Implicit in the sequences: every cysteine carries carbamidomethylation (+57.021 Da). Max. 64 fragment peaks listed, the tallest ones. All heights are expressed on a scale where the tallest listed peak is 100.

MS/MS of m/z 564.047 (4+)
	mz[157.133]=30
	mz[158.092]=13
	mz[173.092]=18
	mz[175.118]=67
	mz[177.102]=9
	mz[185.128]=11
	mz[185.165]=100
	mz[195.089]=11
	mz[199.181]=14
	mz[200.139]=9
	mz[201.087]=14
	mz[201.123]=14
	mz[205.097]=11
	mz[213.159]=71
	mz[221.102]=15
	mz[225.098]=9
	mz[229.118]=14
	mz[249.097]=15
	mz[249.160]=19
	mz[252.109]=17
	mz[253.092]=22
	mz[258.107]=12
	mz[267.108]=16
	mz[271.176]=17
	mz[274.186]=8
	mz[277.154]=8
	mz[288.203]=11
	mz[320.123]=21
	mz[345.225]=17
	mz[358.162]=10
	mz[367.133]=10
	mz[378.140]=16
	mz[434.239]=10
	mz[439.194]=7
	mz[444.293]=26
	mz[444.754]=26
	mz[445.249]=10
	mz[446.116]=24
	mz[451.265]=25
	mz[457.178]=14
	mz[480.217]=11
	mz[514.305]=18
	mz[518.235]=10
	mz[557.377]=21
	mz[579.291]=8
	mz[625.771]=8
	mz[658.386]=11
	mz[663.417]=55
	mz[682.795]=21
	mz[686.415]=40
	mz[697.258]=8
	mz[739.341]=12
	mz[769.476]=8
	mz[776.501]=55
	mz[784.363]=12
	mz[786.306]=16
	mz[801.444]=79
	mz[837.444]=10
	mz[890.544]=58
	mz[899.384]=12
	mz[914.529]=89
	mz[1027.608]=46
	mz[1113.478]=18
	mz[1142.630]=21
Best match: IAEEHGFDLVDHNLVLYIR (99%)
Modified residues: none; Formula: C103H157N27O30; Calculated mass: 2252.1590 Da; Backbone bonds with an ion: 11 of 18; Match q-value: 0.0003; Precursor neutral mass: 2252.159 Da
Peak annotations: 175.118 (y1+), 890.544 (y7+), 663.417 (y5+), 776.501 (y6+), 1027.608 (y8+), 157.133 (a2+), 451.265 (y3+), 320.123 (internal GFD), 1142.630 (y9+), 514.305 (y8++), 271.176 (y2-NH3+), 158.092 (y1-NH3+), 784.363 (b7+), 899.384 (b8+), 739.341 (b13++), 288.203 (y2+), 480.217 (internal DHNL), 185.128 (b2+), 434.239 (y3-NH3+), 367.133 (internal DHN)
Apparently also in the isolation window: VLIDELVAVR [z=2] - 213.159 (b2+), 274.186 (y2+), 345.225 (y3+), 444.293 (y4+), 557.377 (y5+), 686.415 (y6+), 801.444 (y7+), 914.529 (y8+)

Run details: The peptides result from digestion with trypsin. Fragmentation: HCD; instrument: Q Exactive.